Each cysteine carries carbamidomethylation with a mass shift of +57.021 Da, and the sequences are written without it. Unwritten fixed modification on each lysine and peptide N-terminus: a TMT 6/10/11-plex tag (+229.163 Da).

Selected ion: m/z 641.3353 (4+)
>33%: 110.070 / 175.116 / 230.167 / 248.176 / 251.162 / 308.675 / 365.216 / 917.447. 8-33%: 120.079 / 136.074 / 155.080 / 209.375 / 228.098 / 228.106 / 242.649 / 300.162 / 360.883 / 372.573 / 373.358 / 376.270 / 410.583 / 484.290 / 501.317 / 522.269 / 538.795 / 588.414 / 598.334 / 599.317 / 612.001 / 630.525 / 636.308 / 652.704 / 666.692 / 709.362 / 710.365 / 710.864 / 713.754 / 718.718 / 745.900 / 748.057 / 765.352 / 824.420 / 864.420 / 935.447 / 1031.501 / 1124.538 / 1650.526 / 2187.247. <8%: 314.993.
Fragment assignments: 917.447 is b14^2 | 251.162 is y4^2 | 230.167 is whole tag | 365.216 is y6^2 | 308.675 is y5^2 | 175.116 is y1 | 765.352 is b4 | 636.308 is b3 | 824.420 is b12^2 | 1031.501 is b16^2 | 599.317 is y5-17 | 522.269 is b2 | 300.162 is y5-17^2 | 484.290 is y4-17 | 710.864 is b10^2 M+1 | 136.074 is imm(Y) | 501.317 is y4 | 864.420 is b5 | 710.365 is b10^2 | 935.447 is b6 | 242.649 is y4-17^2
Best match: YENEVALRQSVEADIN(+0.98)GLRR
Est. probability: 0.99
Precursor error: -10.9 ppm
Share of listed intensity explained: 54%
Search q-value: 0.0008
From protein: Keratin, type I cytoskeletal 10 (KRT10, P13645)
Residues: 238-257
Neutral mass: 2561.312 Da
Stretches of unproven order: Y1-E2, L7-S10, V11-E12, A13-D14, G17-R19

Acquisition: Sampled organism(s): Mus musculus. Recorded for this sample: run type: fraction series; material: striatum; mixed conditions: vehicle + L-dopa and sitagliptin + L-dopa; fraction: fraction 05. Proteins were cut into peptides with trypsin. The peptide ions were fragmented by HCD; the mass spectrometer was Orbitrap Exploris 240.